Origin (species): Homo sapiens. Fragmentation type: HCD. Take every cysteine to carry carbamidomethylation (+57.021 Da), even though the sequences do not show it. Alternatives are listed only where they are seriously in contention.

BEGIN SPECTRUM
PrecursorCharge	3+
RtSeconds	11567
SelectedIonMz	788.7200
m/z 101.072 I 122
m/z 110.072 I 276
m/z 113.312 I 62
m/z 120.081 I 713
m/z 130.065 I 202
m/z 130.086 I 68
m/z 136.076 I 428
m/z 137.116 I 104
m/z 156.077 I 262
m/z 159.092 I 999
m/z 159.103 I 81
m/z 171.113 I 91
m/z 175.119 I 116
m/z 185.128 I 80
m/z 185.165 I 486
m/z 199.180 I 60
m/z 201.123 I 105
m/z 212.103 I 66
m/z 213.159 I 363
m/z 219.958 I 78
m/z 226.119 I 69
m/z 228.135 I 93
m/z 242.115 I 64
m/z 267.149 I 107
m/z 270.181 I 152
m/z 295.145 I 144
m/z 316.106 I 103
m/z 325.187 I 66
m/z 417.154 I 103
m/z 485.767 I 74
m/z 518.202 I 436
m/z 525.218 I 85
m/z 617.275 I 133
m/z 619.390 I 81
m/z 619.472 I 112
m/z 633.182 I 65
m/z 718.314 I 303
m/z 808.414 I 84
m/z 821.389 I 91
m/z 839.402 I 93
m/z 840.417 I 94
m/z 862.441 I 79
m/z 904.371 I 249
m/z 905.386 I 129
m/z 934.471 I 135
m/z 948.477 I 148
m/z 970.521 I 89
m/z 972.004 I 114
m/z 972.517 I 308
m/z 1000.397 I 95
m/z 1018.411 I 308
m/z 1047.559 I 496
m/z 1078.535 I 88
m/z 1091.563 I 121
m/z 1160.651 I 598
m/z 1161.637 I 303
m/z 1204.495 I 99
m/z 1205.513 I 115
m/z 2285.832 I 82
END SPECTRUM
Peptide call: IVGAPMHDLLLWNN[Deamidated]ATVTTCH
Match probability: 0.95
Mods: deamidation on N14
Elemental formula: C104H162N28O31S2
Mass error: -0.9 ppm
Share of listed intensity explained: 55%
Species: Homo sapiens
Observed mass: 2363.138 Da
Stretches of unproven order: I1-V2, A4-D8, N14-A15
Fragment ions: H immonium (110.072); y1 (156.077); W immonium (159.092); a2 (185.165); TV internal (201.123); b2 (213.159); GAP internal (226.119); VGA internal (228.135); b3 (270.181); y2 (316.106); VGAP internal (325.187); y3 (417.154); y4 (518.202); y5 (617.275); y6 (718.314); b8 (821.389); y8 (904.371); b9 (934.471); y9-H2O (1000.397); y9 (1018.411); b10 (1047.559); b11 (1160.651); y10 (1204.495)